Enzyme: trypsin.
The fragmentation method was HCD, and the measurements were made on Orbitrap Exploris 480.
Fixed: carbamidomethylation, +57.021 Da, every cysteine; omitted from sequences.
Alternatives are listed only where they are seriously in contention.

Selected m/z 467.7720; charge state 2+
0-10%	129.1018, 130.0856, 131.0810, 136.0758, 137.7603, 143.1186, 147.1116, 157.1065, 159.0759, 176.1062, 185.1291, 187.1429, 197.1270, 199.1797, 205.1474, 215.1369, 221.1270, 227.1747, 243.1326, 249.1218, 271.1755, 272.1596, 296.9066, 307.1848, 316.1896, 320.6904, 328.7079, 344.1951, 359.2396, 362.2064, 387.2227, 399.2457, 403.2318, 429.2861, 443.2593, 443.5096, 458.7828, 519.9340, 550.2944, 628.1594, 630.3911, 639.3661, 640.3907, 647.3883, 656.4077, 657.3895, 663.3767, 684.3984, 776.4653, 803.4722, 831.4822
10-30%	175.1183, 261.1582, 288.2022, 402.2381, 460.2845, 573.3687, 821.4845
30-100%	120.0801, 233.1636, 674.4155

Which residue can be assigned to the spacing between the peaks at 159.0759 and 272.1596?
For a gap of 113.0837, the match is leucine or isoleucine (L/I), with residue mass 113.0841.

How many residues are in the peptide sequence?
Residues: 8.

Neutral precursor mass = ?
933.529 Da, calculated as (m/z − 1.00728) × 2.

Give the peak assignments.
[(175.1183, "y1"), (288.2022, "y2"), (403.2318, "y3"), (550.2944, "y4"), (663.3767, "y5"), (776.4653, "y6"), (159.0759, "b2"), (272.1596, "b3"), (157.1065, "y1-H2O"), (271.1755, "y2-NH3"), (131.0810, "a2"), (120.0801, "Imm-F")]

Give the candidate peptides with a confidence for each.
SALIFDIR [0.99]